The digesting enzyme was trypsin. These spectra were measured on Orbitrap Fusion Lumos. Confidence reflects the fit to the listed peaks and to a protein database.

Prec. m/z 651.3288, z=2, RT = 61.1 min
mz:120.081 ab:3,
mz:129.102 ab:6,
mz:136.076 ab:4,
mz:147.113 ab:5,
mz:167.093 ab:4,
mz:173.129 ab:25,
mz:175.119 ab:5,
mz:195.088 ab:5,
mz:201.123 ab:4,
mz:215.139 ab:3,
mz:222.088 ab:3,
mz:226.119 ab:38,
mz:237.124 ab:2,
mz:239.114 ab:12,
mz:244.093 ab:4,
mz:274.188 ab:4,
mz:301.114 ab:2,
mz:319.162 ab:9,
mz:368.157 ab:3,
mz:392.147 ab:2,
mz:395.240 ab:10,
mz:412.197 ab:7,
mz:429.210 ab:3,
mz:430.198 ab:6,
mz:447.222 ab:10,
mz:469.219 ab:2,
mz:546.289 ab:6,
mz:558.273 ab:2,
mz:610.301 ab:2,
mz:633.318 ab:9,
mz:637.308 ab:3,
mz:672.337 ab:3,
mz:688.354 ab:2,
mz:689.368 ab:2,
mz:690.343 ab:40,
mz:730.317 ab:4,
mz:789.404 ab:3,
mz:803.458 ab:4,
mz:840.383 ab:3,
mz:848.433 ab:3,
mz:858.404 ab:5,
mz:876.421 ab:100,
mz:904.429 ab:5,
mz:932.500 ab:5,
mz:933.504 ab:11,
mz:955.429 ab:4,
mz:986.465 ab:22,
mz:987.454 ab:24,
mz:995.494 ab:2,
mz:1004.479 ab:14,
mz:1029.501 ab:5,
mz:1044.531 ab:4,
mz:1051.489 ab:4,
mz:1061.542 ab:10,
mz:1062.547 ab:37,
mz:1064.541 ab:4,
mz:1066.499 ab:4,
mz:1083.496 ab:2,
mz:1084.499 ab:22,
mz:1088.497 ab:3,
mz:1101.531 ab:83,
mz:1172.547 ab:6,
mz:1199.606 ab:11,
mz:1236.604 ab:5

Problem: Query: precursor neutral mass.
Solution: The value is 1300.643 Da, the product of (m/z − 1.00728) and 2.

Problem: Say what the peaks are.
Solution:
147.113 y(1)
319.162 y(3)
447.222 y(4)
546.289 y(5)
633.318 y(6)
690.343 y(7)
876.421 y(8)
1004.479 y(9)
1101.531 y(10)
201.123 b(2)
129.102 y(1)-H2O
429.210 y(4)-H2O
430.198 y(4)-NH3
672.337 y(7)-H2O
858.404 y(8)-H2O
986.465 y(9)-H2O
987.454 y(9)-NH3
1084.499 y(10)-NH3
173.129 a(2)
226.119 internal PQ
301.114 internal QGD
412.197 internal PQW
469.219 internal PQWG

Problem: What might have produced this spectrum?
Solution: SIPQWGSVQGDK
Conf.: confident

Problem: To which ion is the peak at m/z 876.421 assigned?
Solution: m/z 876.421 is due to y(8), that is, the last 8 residues (WGSVQGDK), charge 1+.